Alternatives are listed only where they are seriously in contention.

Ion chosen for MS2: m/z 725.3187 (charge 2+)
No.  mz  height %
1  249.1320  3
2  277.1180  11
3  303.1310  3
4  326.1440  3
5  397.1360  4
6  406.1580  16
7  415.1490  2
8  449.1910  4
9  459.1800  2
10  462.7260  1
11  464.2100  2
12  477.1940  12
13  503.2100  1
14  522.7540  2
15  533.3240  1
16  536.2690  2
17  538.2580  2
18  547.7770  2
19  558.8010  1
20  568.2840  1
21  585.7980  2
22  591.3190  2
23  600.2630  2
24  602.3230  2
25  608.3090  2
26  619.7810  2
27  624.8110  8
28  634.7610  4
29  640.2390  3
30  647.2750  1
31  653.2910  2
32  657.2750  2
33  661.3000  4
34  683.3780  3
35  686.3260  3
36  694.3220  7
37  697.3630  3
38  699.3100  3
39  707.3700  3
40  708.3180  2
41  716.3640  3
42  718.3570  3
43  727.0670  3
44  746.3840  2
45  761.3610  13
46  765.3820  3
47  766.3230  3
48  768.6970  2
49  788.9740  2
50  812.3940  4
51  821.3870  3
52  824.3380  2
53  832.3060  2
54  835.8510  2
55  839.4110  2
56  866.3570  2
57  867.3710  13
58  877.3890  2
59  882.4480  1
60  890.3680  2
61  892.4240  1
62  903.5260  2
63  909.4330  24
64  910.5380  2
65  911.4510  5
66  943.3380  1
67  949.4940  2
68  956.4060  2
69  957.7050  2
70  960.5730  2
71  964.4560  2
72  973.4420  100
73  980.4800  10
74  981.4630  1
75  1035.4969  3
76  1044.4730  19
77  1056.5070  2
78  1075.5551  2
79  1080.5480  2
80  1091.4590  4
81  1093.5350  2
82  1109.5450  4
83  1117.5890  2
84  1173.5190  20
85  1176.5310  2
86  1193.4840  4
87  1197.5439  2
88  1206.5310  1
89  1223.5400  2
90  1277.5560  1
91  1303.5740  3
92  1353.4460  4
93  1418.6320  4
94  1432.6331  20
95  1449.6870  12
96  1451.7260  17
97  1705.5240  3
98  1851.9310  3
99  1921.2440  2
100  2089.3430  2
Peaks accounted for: y5 761.3610, y7 973.4420, y8 1044.4730, y9 1173.5190, b2 277.1180, b3 406.1580, b4 477.1940, y5-CH4SO 697.3630, y6-CH4SO 812.3940, y7-NH3 956.4060, y8-CH4SO 980.4800, b4-H2O 459.1800
Best hit: FEEAPDYM[Oxidation]YLR
Confidence in the match: 0.90
Formula: C66H92N14O21S
Explained intensity: 42%
Cleavages seen: 4 of 10
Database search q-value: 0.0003
Observed mass: 1448.623 Da
Residues the ladder does not order: F1-E2, P5-D6, Y7-R11

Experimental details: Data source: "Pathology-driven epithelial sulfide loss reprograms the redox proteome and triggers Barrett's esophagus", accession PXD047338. Taxon: Homo sapiens. For digestion, trypsin was used. Which instrument? timsTOF Pro 2.